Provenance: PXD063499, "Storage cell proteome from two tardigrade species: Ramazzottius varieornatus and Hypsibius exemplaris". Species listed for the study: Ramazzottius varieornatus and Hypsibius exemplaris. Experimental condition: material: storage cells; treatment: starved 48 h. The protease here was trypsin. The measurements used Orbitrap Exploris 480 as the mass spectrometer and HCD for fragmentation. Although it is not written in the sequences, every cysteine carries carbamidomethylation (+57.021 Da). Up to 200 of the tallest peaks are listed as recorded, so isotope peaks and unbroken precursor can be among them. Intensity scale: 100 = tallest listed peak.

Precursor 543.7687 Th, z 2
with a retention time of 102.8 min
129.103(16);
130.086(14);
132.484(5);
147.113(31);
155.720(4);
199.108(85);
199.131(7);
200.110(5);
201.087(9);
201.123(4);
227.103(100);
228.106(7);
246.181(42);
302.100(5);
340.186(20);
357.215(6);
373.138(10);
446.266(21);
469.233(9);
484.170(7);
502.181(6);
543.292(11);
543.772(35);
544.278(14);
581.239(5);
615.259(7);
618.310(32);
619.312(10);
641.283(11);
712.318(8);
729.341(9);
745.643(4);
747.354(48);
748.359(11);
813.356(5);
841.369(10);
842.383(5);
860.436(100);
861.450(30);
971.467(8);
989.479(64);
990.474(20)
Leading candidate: PELEGDAEVK
ID confidence: near certain, 99%
Alternatives: nothing close
Modified residues: none
Formula: C46H75N11O19
Calculated mass: 1085.5241 Da
Error: -1.1 ppm
Share of listed intensity explained: 88%
Source protein: Glucose-6-phosphate isomerase (RvY_08128-1, A0A1D1VAG9)
Position in protein: 530-539
Taxon: Ramazzottius varieornatus
Measured neutral mass: 1085.523 Da
Annotation:
mz,ion
147.113,y_1
246.181,y_2
446.266,y_4
618.310,y_6
747.354,y_7
860.436,y_8
989.479,y_9
227.103,b_2
340.186,b_3
469.233,b_4
641.283,b_6
712.318,b_7
841.369,b_8
129.103,y_1-H2O
130.086,y_1-NH3
357.215,y_3-H2O
729.341,y_7-H2O
971.467,y_9-H2O
199.108,a_2
543.772,prec++
201.087,int. AE
302.100,int. EGD
373.138,int. EGDA
200.110,a_2 M+1
228.106,b_2 M+1
544.278,prec++ M+1
619.312,y_6 M+1
748.359,y_7 M+1
990.474,y_9 M+1